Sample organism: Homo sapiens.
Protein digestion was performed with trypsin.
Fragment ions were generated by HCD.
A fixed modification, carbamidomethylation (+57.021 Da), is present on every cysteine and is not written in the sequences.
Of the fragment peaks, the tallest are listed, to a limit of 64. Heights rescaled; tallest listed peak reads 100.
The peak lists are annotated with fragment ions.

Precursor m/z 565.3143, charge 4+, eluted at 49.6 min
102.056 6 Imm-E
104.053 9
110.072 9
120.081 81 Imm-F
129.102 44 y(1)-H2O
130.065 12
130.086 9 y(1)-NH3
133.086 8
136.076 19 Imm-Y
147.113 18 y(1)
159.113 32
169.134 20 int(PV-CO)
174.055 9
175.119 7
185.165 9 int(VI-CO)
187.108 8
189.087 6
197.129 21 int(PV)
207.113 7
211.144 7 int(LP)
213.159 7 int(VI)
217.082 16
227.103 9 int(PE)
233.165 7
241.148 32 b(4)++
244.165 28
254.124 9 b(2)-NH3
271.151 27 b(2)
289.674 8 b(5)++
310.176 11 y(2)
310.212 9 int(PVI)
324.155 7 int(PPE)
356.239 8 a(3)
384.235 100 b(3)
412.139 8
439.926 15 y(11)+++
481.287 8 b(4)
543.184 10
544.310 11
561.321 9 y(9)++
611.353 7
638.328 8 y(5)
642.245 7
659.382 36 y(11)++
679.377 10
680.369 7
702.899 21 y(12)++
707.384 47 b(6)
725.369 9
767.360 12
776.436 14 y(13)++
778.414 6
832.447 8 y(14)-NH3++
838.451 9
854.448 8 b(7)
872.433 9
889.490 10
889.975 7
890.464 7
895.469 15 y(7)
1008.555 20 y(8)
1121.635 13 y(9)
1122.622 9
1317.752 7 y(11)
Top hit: NRLPPEFSPVIIKEWAAYK (very high)
Modified residues: none
Molecular formula: C108H164N26O27
Intensity explained: 70%
Cleavages seen: 13 of 18
Measured neutral mass: 2257.228 Da
Order not shown by the fragments: N1-R2, P9-V10, K13-E14, W15-A17